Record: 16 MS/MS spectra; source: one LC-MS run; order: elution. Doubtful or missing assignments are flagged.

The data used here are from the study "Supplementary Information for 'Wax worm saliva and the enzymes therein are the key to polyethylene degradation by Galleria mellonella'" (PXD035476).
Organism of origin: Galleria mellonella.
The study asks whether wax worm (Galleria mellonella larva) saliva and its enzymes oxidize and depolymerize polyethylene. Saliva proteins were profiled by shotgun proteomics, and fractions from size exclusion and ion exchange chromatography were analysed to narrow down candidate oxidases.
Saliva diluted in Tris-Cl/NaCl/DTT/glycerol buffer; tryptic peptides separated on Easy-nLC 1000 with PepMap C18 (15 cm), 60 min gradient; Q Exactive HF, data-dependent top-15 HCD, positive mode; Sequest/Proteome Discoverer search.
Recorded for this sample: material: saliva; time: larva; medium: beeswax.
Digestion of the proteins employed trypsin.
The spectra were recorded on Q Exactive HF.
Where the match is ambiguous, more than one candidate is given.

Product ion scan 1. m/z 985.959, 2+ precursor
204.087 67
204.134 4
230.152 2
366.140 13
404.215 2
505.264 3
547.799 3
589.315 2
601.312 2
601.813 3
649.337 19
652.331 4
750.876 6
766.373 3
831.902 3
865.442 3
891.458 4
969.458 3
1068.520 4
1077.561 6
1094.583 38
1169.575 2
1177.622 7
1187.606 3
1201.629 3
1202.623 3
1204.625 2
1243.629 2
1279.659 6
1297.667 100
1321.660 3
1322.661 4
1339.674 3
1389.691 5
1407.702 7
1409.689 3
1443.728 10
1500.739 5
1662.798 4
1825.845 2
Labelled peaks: y2 = 204.134 | y4 = 404.215 | y5 = 505.264 | y6 = 652.331 | y7 = 766.373 | y8 = 865.442 | b2 = 230.152 | b8 = 891.458 | HexNAc = 204.087 | HexHexNAc = 366.140 | Y0²⁺ = 547.799 | Y1²⁺ = 649.337 | Y2²⁺ = 750.876 | Y3²⁺ = 831.902 | Y0 = 1094.583 | Y1 = 1297.667 | Y1+Fuc = 1443.728 | Y2 = 1500.739 | Y3 = 1662.798
Proposed peptide: TKVN[Glycan:HexNAc2Hex2Fuc1]FTAEGK (90%)

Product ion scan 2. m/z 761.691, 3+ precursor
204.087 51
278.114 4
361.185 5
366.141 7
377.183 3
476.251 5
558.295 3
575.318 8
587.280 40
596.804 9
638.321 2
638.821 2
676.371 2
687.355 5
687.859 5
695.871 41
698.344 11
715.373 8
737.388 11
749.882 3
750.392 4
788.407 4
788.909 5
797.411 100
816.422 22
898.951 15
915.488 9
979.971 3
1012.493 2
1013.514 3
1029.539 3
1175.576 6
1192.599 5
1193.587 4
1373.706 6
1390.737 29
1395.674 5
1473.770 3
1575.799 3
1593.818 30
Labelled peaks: y3 = 361.185 | y5 = 587.280 | y6 = 715.373 | y7 = 816.422 | y8 = 915.488 | y9 = 1029.539 | y10 = 1192.599 | y10²⁺ = 596.804 | b4 = 476.251 | b5 = 575.318 | b6 = 676.371 | y6-NH3 = 698.344 | y9-NH3 = 1012.493 | y10-NH3 = 1175.576 | b5-NH3 = 558.295 | b9-NH3 = 1013.514 | HexNAc = 204.087 | HexHexNAc = 366.141 | Y0²⁺ = 695.871 | Y1²⁺ = 797.411 | Y2²⁺ = 898.951 | Y3²⁺ = 979.971 | Y0 = 1390.737 | Y1 = 1593.818 | internal YN = 278.114 | internal VYN = 377.183
Proposed peptide: VVYN[Glycan:HexNAc2Hex3]VTKPEGER (90%)

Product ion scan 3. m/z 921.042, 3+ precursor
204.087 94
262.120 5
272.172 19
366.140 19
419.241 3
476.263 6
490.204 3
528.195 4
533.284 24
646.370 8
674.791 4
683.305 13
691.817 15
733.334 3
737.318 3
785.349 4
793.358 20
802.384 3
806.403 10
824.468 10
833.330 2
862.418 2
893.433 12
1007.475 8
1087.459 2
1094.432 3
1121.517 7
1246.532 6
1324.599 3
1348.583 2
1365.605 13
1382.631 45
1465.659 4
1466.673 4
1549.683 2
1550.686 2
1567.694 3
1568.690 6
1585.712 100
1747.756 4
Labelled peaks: y2 = 272.172 | y3 = 419.241 | y4 = 476.263 | y5 = 533.284 | y6 = 646.370 | y7 = 806.403 | y8 = 893.433 | y9 = 1007.475 | y10 = 1121.517 | b2 = 262.120 | b4 = 490.204 | b7-NH3 = 833.330 | b10-NH3 = 1094.432 | HexNAc = 204.087 | HexHexNAc = 366.140 | Hex2HexNAc = 528.195 | Y0²⁺ = 691.817 | Y1²⁺ = 793.358 | Y0 = 1382.631 | Y1 = 1585.712
Proposed peptide: FNNNSC[Carbamidomethyl]LGGFPR + an N-glycan of composition HexNAc2Hex6 (+1378.476 Da) (site open) (90%)

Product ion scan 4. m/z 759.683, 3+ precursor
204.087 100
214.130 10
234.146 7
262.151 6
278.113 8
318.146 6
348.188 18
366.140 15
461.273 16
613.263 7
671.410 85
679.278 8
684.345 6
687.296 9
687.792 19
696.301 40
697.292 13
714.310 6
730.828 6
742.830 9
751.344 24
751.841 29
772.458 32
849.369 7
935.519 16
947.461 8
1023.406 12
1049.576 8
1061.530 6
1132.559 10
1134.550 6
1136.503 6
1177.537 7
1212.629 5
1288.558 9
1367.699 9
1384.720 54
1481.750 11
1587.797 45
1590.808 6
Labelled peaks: y2 = 234.146 | y3 = 348.188 | y4 = 461.273 | y6 = 671.410 | y7 = 772.458 | y8 = 935.519 | y10 = 1212.629 | b5 = 613.263 | b6 = 714.310 | b3-H2O = 318.146 | b6-H2O = 696.301 | b10-NH3 = 1134.550 | HexNAc = 204.087 | HexHexNAc = 366.140 | Y0 = 1384.720 | Y1 = 1587.797 | internal YN = 278.113
Proposed peptide: ATYN[Glycan:HexNAc2Hex3]YTPIINSK (90%)

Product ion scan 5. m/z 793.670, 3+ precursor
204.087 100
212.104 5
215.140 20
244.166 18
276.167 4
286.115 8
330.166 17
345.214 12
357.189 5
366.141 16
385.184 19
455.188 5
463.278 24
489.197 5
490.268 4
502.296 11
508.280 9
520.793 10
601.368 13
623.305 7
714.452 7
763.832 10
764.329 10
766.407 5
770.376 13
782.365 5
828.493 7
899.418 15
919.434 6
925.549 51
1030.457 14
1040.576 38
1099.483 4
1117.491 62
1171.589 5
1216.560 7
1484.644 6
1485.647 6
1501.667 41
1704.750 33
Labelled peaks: y2 = 244.166 | y3 = 345.214 | y4 = 508.280 | y5 = 623.305 | y6 = 770.376 | y7 = 899.418 | y8 = 1030.457 | y9 = 1117.491 | y10 = 1216.560 | b3 = 286.115 | b4 = 385.184 | y4-H2O = 490.268 | y9-H2O = 1099.483 | b5-NH3 = 455.188 | a4 = 357.189 | HexNAc = 204.087 | HexHexNAc = 366.141 | Y0 = 1501.667 | Y1 = 1704.750
Proposed peptide: GNNVSMEFDYTPK with an N-glycan of about 876 Da, composition not settled, taking the precursor as the M+1 isotope peak (90%)

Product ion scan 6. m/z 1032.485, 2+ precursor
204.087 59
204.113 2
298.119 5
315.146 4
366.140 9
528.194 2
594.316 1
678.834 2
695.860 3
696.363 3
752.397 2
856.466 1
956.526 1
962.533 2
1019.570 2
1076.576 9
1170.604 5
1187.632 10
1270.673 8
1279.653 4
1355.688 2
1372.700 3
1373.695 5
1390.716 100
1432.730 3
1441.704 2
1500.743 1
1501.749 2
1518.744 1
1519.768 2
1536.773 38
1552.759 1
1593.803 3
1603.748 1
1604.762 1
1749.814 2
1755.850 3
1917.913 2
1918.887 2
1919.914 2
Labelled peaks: none
Proposed peptide: no confident match

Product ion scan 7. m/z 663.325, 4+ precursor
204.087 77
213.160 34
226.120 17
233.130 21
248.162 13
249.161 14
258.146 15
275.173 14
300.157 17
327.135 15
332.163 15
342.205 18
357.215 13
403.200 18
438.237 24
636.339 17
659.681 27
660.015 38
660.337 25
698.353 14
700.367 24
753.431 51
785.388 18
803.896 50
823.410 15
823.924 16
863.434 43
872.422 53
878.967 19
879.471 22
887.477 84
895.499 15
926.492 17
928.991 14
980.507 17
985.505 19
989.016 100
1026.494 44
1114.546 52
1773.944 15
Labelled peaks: y8 = 926.492 | y14²⁺ = 823.410 | b8 = 985.505 | b9 = 1114.546 | b2-NH3 = 226.120 | HexNAc = 204.087 | Y1³⁺ = 659.681 | Y0²⁺ = 887.477 | Y1²⁺ = 989.016 | Y0 = 1773.944 | internal VEL = 342.205 | Y1³⁺ isotope = 660.015
Proposed peptide: KNYTVELHELESLAK, glycosylated (about 876 Da of glycan, composition uncertain) (90%)

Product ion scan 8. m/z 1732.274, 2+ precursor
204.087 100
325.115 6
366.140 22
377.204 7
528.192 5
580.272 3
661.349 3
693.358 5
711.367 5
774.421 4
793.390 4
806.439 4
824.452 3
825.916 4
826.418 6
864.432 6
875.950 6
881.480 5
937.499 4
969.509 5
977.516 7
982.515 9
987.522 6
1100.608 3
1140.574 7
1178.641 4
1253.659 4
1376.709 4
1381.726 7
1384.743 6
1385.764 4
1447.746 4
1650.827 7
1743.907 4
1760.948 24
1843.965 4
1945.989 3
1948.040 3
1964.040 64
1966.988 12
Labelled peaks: y3 = 377.204 | y6 = 661.349 | y8 = 937.499 | y11 = 1178.641 | y14 = 1447.746 | b8 = 711.367 | b9 = 824.452 | b10 = 987.522 | b11 = 1100.608 | b14 = 1384.743 | b8-H2O = 693.358 | b9-H2O = 806.439 | b10-H2O = 969.509 | HexNAc = 204.087 | HexHexNAc = 366.140 | Hex2HexNAc = 528.192 | Y1²⁺ = 982.515 | Y0 = 1760.948 | Y1 = 1964.040
Proposed peptide: ITVGPDGALYIAN[Glycan:HexNAc2Hex8]VTEK (90%)

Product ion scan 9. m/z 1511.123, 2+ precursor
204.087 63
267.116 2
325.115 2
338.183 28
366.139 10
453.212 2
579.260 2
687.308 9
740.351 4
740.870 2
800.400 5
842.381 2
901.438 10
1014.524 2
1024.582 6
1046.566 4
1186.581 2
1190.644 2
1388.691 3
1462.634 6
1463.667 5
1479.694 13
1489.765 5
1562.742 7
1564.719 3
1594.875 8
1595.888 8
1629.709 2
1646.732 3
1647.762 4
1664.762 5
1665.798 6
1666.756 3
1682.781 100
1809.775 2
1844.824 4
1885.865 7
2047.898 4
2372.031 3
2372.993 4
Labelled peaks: y2 = 338.183 | y3 = 453.212 | y5 = 687.308 | y6 = 800.400 | y7 = 901.438 | y8 = 1014.524 | b5 = 579.260 | a2 = 267.116 | HexNAc = 204.087 | HexHexNAc = 366.139 | Y0²⁺ = 740.351 | Y0 = 1479.694 | Y1 = 1682.781 | Y2 = 1885.865 | Y3 = 2047.898 | Y5 = 2372.031
Proposed peptide: YMGN[Glycan:HexNAc2Hex7]LTLSFDYR picked at isotope +1 (90%)

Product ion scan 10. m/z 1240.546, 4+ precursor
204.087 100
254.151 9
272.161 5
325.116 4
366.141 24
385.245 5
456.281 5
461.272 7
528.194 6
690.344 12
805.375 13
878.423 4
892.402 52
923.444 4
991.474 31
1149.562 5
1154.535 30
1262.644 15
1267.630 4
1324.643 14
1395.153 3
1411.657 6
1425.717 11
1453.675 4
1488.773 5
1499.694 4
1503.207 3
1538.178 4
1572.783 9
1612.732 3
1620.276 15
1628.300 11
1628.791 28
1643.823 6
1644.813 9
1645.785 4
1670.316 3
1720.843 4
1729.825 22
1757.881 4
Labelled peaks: y4 = 461.272 | y6 = 690.344 | y7 = 805.375 | y8 = 892.402 | y9 = 991.474 | y10 = 1154.535 | y11 = 1267.630 | y12 = 1324.643 | y13 = 1411.657 | y15 = 1612.732 | b3 = 272.161 | b4 = 385.245 | b5 = 456.281 | b11 = 1149.562 | b12 = 1262.644 | b13 = 1425.717 | b14 = 1572.783 | b15 = 1643.823 | b16 = 1757.881 | b3-H2O = 254.151 | HexNAc = 204.087 | HexHexNAc = 366.141 | Hex2HexNAc = 528.194 | Y0²⁺ = 1628.300 | Y1²⁺ = 1729.825 | Y0²⁺ isotope = 1628.791 | b15 isotope = 1644.813
Proposed peptide: ASLIAVDNNHNIYFAN[Glycan:HexNAc2Hex8]SSGLYVSDNDNSIK picked at isotope +1 (90%)

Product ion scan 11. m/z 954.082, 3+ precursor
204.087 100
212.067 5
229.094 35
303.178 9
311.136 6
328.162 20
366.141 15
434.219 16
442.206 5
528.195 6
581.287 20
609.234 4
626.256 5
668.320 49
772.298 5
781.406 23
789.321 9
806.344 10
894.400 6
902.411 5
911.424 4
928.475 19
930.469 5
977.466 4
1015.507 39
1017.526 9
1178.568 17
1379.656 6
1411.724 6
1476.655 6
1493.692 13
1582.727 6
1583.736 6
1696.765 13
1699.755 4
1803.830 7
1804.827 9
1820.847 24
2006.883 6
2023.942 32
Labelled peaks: none
Proposed peptide: none found

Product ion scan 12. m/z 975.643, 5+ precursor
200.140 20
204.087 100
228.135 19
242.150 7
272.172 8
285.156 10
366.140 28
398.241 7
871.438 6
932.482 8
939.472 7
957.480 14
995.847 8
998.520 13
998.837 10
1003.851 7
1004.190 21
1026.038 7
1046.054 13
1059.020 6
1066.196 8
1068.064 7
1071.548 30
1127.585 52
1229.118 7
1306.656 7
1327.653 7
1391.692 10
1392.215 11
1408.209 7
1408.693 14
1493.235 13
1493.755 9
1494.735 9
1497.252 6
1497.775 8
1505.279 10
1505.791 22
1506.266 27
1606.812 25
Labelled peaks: y2 = 272.172 | y15²⁺ = 932.482 | y18²⁺ = 1068.064 | y22²⁺ = 1306.656 | y22³⁺ = 871.438 | b2 = 228.135 | b3 = 285.156 | b4 = 398.241 | b14 = 1497.775 | a2 = 200.140 | HexNAc = 204.087 | HexHexNAc = 366.140 | Y0³⁺ = 1003.851 | Y1³⁺ = 1071.548 | Y0²⁺ = 1505.279 | Y1²⁺ = 1606.812 | internal IQ = 242.150 | Y0³⁺ isotope = 1004.190 | Y0²⁺ isotope = 1505.791
Proposed peptide: NIGLYEN[Glycan:HexNAc2Hex9]ATAVHLTIQMLHNNYQVPR (90%)

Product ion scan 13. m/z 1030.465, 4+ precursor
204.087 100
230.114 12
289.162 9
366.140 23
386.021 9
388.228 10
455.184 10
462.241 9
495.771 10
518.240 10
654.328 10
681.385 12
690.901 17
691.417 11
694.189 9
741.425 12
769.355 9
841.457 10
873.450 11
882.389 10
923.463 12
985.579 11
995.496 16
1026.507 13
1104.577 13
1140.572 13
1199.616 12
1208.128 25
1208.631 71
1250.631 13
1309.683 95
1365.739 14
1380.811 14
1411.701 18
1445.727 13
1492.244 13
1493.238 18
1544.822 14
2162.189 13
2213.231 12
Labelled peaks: y3 = 289.162 | y4 = 388.228 | y9²⁺ = 495.771 | y10 = 1104.577 | y13 = 1445.727 | y17²⁺ = 923.463 | b3 = 230.114 | HexNAc = 204.087 | HexHexNAc = 366.140 | Y1³⁺ = 873.450 | Y0²⁺ = 1208.128 | Y3²⁺ = 1492.244 | Y0²⁺ isotope = 1208.631
Proposed peptide: SAALN[Glycan:HexNAc2Hex8]LTAEVFGHNFNVLEVGGR picked at isotope +1 (90%)

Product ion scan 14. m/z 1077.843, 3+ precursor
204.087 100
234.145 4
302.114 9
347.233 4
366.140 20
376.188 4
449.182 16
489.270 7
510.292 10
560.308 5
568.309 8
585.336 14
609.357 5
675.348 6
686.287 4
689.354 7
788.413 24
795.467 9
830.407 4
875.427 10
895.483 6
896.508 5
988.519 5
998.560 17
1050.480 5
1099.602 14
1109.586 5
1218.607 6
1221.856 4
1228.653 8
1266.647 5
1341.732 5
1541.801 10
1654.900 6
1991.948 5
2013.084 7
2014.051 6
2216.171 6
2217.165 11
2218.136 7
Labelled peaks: y5 = 585.336 | y7 = 795.467 | y8 = 896.508 | b2 = 302.114 | b3 = 449.182 | b5 = 675.348 | b7 = 875.427 | b8 = 988.519 | b10 = 1218.607 | y5-NH3 = 568.309 | HexNAc = 204.087 | HexHexNAc = 366.140 | Y0 = 2013.084 | Y1 = 2216.171 | internal DFL = 376.188 | internal DFLL = 489.270 | Y1 isotope = 2217.165
Proposed peptide: WDFLLAELETPLPLNN[Glycan:HexNAc2Hex5]K picked at isotope +2 (90%)

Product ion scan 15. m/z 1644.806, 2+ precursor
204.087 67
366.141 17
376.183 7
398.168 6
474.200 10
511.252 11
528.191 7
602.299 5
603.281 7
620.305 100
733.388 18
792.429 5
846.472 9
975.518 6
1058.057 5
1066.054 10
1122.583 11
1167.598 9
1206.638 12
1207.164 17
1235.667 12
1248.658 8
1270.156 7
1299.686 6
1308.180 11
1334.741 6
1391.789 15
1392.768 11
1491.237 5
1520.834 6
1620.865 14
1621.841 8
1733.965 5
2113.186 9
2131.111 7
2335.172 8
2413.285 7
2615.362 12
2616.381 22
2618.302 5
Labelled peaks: y3 = 376.183 | y5 = 620.305 | y6 = 733.388 | y7 = 846.472 | y8 = 975.518 | y9 = 1122.583 | y10 = 1235.667 | y11 = 1334.741 | y14 = 1620.865 | y19 = 2131.111 | y19²⁺ = 1066.054 | b8 = 792.429 | y5-H2O = 602.299 | y5-NH3 = 603.281 | HexNAc = 204.087 | HexHexNAc = 366.141 | Hex2HexNAc = 528.191 | Y0²⁺ = 1206.638 | Y1²⁺ = 1308.180 | Y1 = 2615.362 | internal PEGN = 398.168 | internal PFND = 474.200 | internal PEGNI = 511.252 | Y1 isotope = 2616.381
Proposed peptide: APIPEGNITQGVIFELLPFNDK plus an N-glycan near 876 Da; its composition is open (90%)

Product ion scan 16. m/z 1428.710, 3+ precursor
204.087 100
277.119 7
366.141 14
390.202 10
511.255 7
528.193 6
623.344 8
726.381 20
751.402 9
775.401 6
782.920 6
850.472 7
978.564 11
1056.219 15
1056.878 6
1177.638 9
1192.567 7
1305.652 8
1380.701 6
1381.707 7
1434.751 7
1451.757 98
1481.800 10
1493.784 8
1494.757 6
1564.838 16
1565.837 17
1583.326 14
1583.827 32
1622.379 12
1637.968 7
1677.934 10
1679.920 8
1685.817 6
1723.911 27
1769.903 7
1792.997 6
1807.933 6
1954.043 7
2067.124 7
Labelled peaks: y5 = 623.344 | y6 = 751.402 | y7 = 850.472 | y8 = 978.564 | y12 = 1451.757 | y12²⁺ = 726.381 | y13 = 1564.838 | y13²⁺ = 782.920 | y14 = 1677.934 | y16 = 1954.043 | y17 = 2067.124 | y26²⁺ = 1481.800 | b12 = 1177.638 | b16 = 1679.920 | b17 = 1792.997 | y12-NH3 = 1434.751 | b8-NH3 = 775.401 | HexNAc = 204.087 | HexHexNAc = 366.141 | Hex2HexNAc = 528.193 | Y0²⁺ = 1622.379 | Y1²⁺ = 1723.911 | internal FE = 277.119 | internal IFE = 390.202 | internal PEGNI = 511.255 | y13 isotope = 1565.837
Proposed peptide: APIPEGNITQGVIFELLPFNDKVQSFELK with an N-glycan of about 1038 Da, composition not settled, taking the precursor as the M+2 isotope peak (90%)